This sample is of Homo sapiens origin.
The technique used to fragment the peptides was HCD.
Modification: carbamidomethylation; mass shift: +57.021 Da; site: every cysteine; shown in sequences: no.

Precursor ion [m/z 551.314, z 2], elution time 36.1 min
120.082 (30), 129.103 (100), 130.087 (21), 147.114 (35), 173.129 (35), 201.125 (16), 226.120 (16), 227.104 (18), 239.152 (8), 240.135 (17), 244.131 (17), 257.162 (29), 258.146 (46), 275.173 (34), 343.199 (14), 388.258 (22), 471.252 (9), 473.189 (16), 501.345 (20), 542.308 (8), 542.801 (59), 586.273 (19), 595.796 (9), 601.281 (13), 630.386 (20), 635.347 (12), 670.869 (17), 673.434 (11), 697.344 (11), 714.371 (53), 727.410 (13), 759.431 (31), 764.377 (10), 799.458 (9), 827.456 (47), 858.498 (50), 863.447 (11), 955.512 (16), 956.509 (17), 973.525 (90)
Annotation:
m/z 147.114: y1+ +K
m/z 275.173: y2+ +Q
m/z 388.258: y3+ +I
m/z 501.345: y4+ +L
m/z 630.386: y5+ +E
m/z 759.431: y6+ +E
m/z 858.498: y7+ +V
m/z 973.525: y8+ +D
m/z 244.131: b2+ +KD
m/z 343.199: b3+ +V
m/z 601.281: b5+ +EE
m/z 714.371: b6+ +L
m/z 827.456: b7+ +I
m/z 955.512: b8+ +Q
m/z 129.103: y1-H2O+
m/z 130.087: y1-NH3+
m/z 257.162: y2-H2O+
m/z 258.146: y2-NH3+
m/z 226.120: b2-H2O+
m/z 227.104: b2-NH3+
m/z 697.344: b6-NH3+
m/z 799.458: a7+
m/z 542.308: parent-H2O++
m/z 542.801: parent-NH3++
m/z 473.189: int. DVEE
m/z 956.509: b8+ M+1
Best match: KDVEELIQK
Assignment confidence: 99%
Chemical formula: C48H84N12O17 | Matched intensity: 79%